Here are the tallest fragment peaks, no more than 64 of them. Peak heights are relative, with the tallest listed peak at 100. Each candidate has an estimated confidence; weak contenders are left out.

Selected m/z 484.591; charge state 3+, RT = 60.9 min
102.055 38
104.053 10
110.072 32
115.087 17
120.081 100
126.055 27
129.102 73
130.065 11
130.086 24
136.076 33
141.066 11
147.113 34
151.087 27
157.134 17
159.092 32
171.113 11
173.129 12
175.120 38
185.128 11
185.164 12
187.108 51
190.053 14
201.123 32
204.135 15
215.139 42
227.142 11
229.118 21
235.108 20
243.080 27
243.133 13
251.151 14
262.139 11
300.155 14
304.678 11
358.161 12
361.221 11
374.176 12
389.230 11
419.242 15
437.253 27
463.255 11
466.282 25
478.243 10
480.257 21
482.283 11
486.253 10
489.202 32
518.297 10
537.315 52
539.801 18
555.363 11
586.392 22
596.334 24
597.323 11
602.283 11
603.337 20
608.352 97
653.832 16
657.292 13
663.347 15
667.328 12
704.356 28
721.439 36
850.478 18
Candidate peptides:
* [Acetyl]-M[Oxidation]ALDIEIAAYRK, 90%
Modifications: acetylation on the N-terminus and oxidation on M1 | Calculated monoisotopic mass: 1450.7490 Da | Matched intensity: 44% | Bonds covered: 10 of 11 | Order not fixed by the main ion series: Y10-R11
What each peak is: 147.113 y1, 466.282 y3, 537.315 y4, 608.352 y5, 304.678 y5++, 721.439 y6, 361.221 y6++, 850.478 y7, 482.283 y8++, 539.801 y9++, 596.334 y10++, 190.053 b1, 374.176 b3, 489.202 b4, 602.283 b5, 129.102 y1-H2O, 130.086 y1-NH3, 243.080 b2-H2O, 667.328 b6-CH4SO, 463.255 parent-CH4SO+++, 300.155 internal ALD, 358.161 internal DIE, 102.055 imm E, 104.053 imm M, 136.076 imm Y

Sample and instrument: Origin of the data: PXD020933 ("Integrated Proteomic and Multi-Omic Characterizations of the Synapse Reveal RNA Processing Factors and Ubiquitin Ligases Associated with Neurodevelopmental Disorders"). The study's record names Homo sapiens and Mus musculus. Sample details: strain: hiPSC-derived induced neurons; material: induced neurons; time: 3 weeks; extract: postsynaptic density fraction. Proteins were cut into peptides with trypsin. The instrument was Q Exactive, and the fragmentation method was HCD.